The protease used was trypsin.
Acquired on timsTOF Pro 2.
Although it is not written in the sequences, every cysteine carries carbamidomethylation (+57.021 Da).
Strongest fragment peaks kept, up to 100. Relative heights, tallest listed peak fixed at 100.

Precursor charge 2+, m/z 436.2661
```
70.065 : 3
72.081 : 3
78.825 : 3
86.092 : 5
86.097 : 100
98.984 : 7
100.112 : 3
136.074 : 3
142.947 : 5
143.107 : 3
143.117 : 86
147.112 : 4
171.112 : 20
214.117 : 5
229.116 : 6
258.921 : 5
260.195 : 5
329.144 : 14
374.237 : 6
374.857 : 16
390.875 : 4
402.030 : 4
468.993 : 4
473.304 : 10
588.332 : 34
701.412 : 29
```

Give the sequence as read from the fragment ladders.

Given a precursor m/z of 436.2661 and a charge of 2+, the neutral mass equals 870.518 Da.

y series, read from the C-terminus, starting from water plus a proton (19.018):
y1 147.112: +128.094 = K
y2 260.195: +113.083 = L/I
y3 374.237: +114.042 = N
y4 473.304: +99.067 = V
y5 588.332: +115.028 = D
y6 701.412: +113.080 = L/I
From: last y ion; to: whole peptide (MH+); difference: 170.11 = a gap, perhaps A + V, or G + L/I

Together the steps give <170.11>LDVNLK, with each open stretch written as its mass. L = Leu or Ile.

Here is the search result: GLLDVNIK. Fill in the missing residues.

Gap 170.11 -> GL (170.106)
Peptide mass: 870.517 Da (calculated).

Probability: 99%
Annotated peaks: 86.097 immonium L/I | 143.117 a2 | 588.332 y5 | 701.412 y6 | 171.112 b2 | 329.144 internal DVN | 473.304 y4 | 229.116 internal LD | 374.237 y3 | 260.195 y2 | 214.117 internal VN | 147.112 y1 | 72.081 immonium V